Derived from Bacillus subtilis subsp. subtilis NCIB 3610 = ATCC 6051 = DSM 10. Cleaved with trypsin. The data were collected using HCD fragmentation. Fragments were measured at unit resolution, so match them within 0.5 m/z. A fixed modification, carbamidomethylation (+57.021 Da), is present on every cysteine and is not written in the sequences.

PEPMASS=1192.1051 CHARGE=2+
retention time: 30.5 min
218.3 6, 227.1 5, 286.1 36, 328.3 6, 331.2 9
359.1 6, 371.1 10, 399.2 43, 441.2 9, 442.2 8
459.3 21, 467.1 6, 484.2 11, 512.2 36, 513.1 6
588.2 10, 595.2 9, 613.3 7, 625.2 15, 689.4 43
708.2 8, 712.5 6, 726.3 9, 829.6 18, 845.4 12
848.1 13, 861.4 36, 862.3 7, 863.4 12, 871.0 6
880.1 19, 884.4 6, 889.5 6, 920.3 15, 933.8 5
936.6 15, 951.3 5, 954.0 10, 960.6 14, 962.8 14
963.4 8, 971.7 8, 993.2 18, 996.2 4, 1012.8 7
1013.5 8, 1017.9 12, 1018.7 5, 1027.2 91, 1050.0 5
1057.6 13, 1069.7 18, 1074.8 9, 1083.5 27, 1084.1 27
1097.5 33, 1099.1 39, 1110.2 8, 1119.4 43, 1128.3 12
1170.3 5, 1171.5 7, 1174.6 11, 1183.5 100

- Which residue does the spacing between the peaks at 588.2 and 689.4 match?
  For a gap of 101.2, the match is threonine (T), with residue mass 101.0.

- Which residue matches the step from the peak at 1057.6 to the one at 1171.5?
  Gap 113.9: asparagine (N), residue mass 114.0.

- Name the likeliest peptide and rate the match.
  ADVILLTHGHNDHVGDTEQIAK (almost certain, 99%)

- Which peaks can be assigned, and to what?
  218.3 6 ?, 227.1 5 ?, 286.1 36 b3, 328.3 6 ?, 331.2 9 y3
359.1 6 ?, 371.1 10 a4, 399.2 43 b4, 441.2 9 y4-H2O, 442.2 8 ?
459.3 21 y4, 467.1 6 ?, 484.2 11 a5, 512.2 36 b5, 513.1 6 b5+i
588.2 10 y5, 595.2 9 ?, 613.3 7 ?, 625.2 15 b6, 689.4 43 y6
708.2 8 ?, 712.5 6 ?, 726.3 9 b7, 829.6 18 y15^2, 845.4 12 b8-H2O
848.1 13 b16^2, 861.4 36 y8, 862.3 7 y8+i, 863.4 12 b8, 871.0 6 ?
880.1 19 y16^2, 884.4 6 ?, 889.5 6 ?, 920.3 15 b9, 933.8 5 ?
936.6 15 y17^2, 951.3 5 ?, 954.0 10 ?, 960.6 14 y9, 962.8 14 ?
963.4 8 ?, 971.7 8 ?, 993.2 18 y18^2, 996.2 4 ?, 1012.8 7 ?
1013.5 8 ?, 1017.9 12 ?, 1018.7 5 ?, 1027.2 91 b19^2, 1050.0 5 ?
1057.6 13 b10, 1069.7 18 ?, 1074.8 9 ?, 1083.5 27 b20^2, 1084.1 27 ?
1097.5 33 y10, 1099.1 39 y20^2, 1110.2 8 ?, 1119.4 43 ?, 1128.3 12 ?
1170.3 5 ?, 1171.5 7 b11, 1174.6 11 ?, 1183.5 100 ?

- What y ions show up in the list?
  y3, y4, y5, y6, y8, y9, y10, y15, y16, y17, y18 and y20.

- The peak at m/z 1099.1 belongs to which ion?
  m/z 1099.1 represents y20^2, namely the last 20 residues (VILLTHGHNDHVGDTEQIAK), charge 2+.

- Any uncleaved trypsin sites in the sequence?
  No, none.

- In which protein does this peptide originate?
  UPF0173 metal-dependent hydrolase YtkL (ytkL, Q795U4), residues 41 to 62.